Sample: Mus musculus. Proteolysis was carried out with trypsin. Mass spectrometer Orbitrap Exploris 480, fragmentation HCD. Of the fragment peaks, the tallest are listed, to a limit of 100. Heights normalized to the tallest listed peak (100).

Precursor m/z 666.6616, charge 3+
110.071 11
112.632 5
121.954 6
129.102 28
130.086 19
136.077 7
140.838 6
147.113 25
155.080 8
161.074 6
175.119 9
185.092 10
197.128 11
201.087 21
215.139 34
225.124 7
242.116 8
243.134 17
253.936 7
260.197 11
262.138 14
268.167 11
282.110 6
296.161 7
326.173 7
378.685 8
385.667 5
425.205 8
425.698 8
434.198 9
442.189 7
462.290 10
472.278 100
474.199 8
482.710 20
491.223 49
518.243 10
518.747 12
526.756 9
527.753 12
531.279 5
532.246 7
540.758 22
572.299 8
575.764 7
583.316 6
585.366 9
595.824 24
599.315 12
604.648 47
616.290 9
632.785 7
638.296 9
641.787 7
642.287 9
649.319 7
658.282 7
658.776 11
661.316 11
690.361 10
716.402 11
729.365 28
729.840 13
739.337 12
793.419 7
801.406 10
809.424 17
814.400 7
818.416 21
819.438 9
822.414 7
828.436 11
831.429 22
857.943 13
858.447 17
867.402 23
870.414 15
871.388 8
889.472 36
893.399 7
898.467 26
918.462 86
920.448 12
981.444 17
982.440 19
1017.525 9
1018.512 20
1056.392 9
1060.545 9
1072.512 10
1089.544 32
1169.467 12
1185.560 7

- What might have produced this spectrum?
  #1 KEHGGETQNVSDMIPLDK (99%)

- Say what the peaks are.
  110.071 -> imm(H), 129.102 -> y1-H2O, 130.086 -> y1-NH3, 147.113 -> y1, 262.138 -> y2, 326.173 -> PLD internal, 434.198 -> b8^2, 472.278 -> y4, 482.710 -> b9-NH3^2, 491.223 -> b9^2, 532.246 -> b10-NH3^2, 540.758 -> b10^2, 575.764 -> b11-NH3^2, 585.366 -> y5, 632.785 -> b12-H2O^2, 638.296 -> b6, 641.787 -> b12^2, 642.287 -> b12^2+i, 716.402 -> y6, 739.337 -> b7, 814.400 -> y7-NH3, 831.429 -> y7, 867.402 -> b8, 918.462 -> y8, 981.444 -> b9, 982.440 -> b9+i, 1017.525 -> y9